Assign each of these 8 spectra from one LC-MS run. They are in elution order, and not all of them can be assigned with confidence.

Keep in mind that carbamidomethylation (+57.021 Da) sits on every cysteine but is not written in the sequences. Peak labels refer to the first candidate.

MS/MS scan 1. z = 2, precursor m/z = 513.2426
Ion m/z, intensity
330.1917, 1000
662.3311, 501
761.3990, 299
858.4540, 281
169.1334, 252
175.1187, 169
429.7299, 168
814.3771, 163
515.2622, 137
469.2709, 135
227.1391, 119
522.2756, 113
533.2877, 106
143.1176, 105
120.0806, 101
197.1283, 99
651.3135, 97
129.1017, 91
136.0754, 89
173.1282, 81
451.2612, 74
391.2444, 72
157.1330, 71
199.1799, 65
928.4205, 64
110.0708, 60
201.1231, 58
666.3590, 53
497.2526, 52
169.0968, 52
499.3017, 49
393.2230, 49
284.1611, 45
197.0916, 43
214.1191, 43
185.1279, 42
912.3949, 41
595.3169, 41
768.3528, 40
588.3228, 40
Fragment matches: y1 at 175.1187, y3 at 393.2230, y4 at 522.2756, y5 at 651.3135, imm(F) at 120.0806
Candidates:
  EFPEEFAR picked at isotope +1 | 60%
  M(+15.99)LQDEFAR | 20%

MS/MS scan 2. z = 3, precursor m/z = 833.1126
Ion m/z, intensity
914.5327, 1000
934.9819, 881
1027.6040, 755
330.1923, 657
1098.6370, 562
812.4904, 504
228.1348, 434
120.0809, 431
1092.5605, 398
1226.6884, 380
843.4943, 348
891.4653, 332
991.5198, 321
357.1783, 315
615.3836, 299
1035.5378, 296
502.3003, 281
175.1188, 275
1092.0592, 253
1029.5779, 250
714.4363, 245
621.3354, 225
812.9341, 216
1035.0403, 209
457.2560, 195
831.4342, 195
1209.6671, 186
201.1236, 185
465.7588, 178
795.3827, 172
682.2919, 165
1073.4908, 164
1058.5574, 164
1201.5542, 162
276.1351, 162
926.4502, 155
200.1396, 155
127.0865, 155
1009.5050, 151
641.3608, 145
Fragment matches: y1 at 175.1188, y10^2 at 621.3354, y16^2 at 891.4653, y17^2 at 934.9819, y18^2 at 991.5198, y19^2 at 1035.0403, y20^2 at 1092.0592, b2 at 201.1236, imm(F) at 120.0809, y19^2 13C at 1035.5378, y20^2 13C at 1092.5605
Candidates:
  LSINSLSGTPAVDLSSFTDFLRR picked at isotope +1 | 90%

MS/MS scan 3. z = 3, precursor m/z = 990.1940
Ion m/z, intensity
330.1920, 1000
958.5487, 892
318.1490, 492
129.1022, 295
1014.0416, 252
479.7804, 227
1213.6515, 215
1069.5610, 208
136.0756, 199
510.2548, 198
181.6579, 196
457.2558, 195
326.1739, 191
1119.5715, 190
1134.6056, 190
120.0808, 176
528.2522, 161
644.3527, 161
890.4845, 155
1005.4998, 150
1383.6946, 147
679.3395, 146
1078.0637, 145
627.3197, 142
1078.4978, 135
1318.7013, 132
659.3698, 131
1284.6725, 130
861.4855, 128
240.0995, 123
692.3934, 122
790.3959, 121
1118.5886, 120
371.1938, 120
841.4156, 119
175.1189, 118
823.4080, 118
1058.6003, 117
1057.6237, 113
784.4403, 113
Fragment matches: y9 at 861.4855, y10 at 958.5487, y10^2 at 479.7804, y11 at 1057.6237, y25-18^2 at 1284.6725, b13-18 at 1383.6946, b26-17^2 at 1318.7013, a2 at 129.1022, int. PLD at 326.1739, int. PSPLD at 510.2548, int. PMLDA at 528.2522, int. PMLDAV at 627.3197, imm(Y) at 136.0756
Candidates:
  GVQPMLDAVVDYLPSPLDVPPAIGHAPAK picked at isotope +1 | 60%

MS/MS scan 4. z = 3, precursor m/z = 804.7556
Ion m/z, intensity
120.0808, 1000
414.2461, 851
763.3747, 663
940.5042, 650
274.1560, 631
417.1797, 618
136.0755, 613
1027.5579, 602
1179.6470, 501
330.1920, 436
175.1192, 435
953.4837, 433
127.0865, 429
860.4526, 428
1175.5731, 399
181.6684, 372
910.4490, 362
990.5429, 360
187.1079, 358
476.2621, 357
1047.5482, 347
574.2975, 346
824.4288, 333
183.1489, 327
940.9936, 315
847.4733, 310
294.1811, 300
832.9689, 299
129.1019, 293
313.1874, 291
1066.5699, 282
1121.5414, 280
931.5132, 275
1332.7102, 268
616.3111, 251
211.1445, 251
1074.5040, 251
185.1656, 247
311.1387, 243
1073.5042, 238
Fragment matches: y1 at 175.1192, y4 at 414.2461, y6 at 616.3111, y7 at 763.3747, y8 at 910.4490, y9 at 1073.5042, b11 at 1027.5579, b3-18^2 at 120.0808, imm(Y) at 136.0755, y9 13C at 1074.5040
Candidates:
  KAGAVGLVMAEPLTYFFSDPAAR picked at isotope +1 | 90%

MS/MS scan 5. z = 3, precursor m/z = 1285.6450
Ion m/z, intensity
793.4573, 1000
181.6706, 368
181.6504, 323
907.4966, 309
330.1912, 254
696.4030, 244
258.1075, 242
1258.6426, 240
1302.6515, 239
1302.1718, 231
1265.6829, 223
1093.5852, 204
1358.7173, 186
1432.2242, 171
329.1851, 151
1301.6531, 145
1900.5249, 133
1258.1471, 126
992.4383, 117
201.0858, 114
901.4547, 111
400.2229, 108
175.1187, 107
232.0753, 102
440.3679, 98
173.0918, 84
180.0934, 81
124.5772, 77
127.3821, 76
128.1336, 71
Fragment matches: y1 at 175.1187, y6 at 696.4030, y7 at 793.4573, y8 at 907.4966, y10 at 1093.5852, y12 at 1265.6829, y17^2 at 901.4547, y24^2 at 1258.1471, y25^2 at 1301.6531, b2 at 201.0858, b3 at 258.1075, b9 at 992.4383, a2 at 173.0918, int. AC at 232.0753, y24^2 13C at 1258.6426
Candidates:
  AEGVACYQLFISGLLDVTDNVDHATASVNPPPEVVR picked at isotope +1 | 90%

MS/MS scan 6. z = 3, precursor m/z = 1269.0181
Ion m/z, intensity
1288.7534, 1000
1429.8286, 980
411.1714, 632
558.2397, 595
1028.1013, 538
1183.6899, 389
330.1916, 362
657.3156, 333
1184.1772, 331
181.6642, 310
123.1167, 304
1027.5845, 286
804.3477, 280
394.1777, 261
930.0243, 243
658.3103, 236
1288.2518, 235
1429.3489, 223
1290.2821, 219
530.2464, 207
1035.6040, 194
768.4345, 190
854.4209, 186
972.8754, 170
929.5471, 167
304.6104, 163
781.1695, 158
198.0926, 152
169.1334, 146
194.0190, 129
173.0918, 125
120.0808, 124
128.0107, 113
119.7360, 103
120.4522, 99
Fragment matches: -
Candidates: unknown

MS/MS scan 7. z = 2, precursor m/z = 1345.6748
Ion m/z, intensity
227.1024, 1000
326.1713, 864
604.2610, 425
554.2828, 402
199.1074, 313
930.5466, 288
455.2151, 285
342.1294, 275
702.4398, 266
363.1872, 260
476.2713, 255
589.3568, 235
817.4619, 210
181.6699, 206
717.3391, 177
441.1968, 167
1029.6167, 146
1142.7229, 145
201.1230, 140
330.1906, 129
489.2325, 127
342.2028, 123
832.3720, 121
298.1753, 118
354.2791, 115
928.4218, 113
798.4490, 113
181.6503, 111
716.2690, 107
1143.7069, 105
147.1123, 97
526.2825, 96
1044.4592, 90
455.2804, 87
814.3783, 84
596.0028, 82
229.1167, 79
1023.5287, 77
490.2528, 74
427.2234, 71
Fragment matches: y1 at 147.1123, y3 at 363.1872, y4 at 476.2713, y5 at 589.3568, y6 at 702.4398, y7 at 817.4619, y8 at 930.5466, y9 at 1029.6167, b2 at 229.1167, b3 at 326.1713, b4 at 455.2151, b5 at 554.2828, b6 at 717.3391, b7 at 832.3720, a2 at 201.1230, a3 at 298.1753, int. PE-28 at 199.1074, int. PE at 227.1024, int. DPE at 342.1294, int. LDL at 342.2028, int. DPEV at 441.1968, int. PEVY at 489.2325, int. PEVYD at 604.2610
Candidates:
  LDPEVYDIDDDEQLVLDLLLSEK picked at isotope +1 | 99%

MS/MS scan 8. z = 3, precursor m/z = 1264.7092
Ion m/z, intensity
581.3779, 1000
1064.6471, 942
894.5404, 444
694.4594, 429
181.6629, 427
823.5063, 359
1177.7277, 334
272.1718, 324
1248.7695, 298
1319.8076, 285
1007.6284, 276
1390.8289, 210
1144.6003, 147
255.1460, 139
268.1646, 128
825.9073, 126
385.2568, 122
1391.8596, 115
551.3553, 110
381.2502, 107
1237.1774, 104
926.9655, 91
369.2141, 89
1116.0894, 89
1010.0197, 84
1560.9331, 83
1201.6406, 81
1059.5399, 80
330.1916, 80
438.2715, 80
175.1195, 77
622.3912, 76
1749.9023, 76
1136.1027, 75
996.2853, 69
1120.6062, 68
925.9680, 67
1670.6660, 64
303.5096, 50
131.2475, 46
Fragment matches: y1 at 175.1195, y2 at 272.1718, y3 at 385.2568, y5 at 581.3779, y6 at 694.4594, y7 at 823.5063, y8 at 894.5404, y9 at 1007.6284, y10 at 1064.6471, y11 at 1177.7277, y12 at 1248.7695, y13 at 1319.8076, y14 at 1390.8289, y16 at 1560.9331, b17^2 at 825.9073, b19^2 at 925.9680, b21^2 at 1010.0197, b22^2 at 1059.5399, b23^2 at 1116.0894, b24^2 at 1144.6003, y2-17 at 255.1460, int. PAV at 268.1646, int. VTPA at 369.2141, int. PAVL at 381.2502, int. PAVLG at 438.2715, int. PAVLGL at 551.3553
Candidates:
  SGEDVAAGTTVLHNGQIVTPAVLGLAAALGLAELPVLPR picked at isotope +1 | 99%

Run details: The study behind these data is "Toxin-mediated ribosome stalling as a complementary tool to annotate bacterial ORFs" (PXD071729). The specimen is from Mycobacterium tuberculosis H37Rv. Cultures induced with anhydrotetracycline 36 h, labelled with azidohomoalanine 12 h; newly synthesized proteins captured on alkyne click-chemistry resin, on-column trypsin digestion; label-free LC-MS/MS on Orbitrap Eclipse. The digest was prepared with trypsin. Acquired on Orbitrap Eclipse.